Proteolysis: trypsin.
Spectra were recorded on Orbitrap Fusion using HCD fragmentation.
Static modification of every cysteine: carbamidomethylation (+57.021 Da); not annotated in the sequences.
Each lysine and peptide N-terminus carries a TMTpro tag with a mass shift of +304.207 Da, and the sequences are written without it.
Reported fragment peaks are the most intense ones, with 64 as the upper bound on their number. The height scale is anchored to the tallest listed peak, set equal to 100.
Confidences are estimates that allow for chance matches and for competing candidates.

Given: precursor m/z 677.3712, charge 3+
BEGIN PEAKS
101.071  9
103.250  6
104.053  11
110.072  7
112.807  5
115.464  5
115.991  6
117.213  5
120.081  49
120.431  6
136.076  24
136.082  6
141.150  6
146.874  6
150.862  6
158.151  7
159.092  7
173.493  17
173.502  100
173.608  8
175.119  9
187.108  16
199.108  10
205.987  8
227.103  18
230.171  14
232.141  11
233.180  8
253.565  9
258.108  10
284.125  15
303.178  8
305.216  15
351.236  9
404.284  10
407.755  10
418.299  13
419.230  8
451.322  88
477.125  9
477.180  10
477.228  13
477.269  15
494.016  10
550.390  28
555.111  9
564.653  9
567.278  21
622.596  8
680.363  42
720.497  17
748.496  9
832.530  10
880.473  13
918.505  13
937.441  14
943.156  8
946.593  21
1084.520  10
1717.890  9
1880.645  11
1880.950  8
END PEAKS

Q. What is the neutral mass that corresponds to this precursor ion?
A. 2029.092 Da = 3 × (m/z − 1.00728).

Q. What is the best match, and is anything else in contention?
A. DM[Oxidation]LPCFPEGLVK 99%

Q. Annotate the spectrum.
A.
- imm. M, 104.053
- imm. F, 120.081
- PEG internal, 284.125
- whole tag, 305.216
- y1, 451.322
- y2, 550.390
- b2, 567.278
- b3, 680.363
- y4, 720.497
- b5, 937.441
- y6, 946.593
- b6, 1084.520

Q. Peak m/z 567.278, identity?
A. That's b2 at m/z 567.278, in other words the first 2 residues (DM), charge 1+.

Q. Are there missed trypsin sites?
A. No missed cleavages.

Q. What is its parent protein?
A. RRP12-like protein (Rrp12, Q6P5B0), residues 314 to 325.

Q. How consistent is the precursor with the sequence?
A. m/z (calc) = 677.3697; error = +2.2 ppm.